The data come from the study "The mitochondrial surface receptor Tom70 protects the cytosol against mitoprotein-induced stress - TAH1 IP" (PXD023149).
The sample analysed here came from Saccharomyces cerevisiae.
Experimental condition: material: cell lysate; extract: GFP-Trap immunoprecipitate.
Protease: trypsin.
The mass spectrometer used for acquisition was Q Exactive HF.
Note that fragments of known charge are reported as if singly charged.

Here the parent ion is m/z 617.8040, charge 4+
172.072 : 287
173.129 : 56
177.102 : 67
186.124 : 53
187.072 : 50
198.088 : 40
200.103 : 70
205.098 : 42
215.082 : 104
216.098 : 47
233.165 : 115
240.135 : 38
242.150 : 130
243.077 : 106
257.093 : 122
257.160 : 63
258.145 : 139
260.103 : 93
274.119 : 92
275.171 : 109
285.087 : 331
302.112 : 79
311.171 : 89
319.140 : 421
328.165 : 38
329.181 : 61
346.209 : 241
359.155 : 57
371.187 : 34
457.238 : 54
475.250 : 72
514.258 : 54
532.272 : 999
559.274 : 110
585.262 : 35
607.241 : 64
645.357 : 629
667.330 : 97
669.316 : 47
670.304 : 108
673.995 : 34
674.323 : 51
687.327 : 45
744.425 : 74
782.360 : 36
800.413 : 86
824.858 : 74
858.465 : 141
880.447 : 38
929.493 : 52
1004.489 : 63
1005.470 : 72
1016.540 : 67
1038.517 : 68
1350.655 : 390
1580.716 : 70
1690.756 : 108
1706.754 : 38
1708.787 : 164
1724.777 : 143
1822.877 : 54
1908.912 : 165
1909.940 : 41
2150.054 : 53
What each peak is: none made
Top hit: unassigned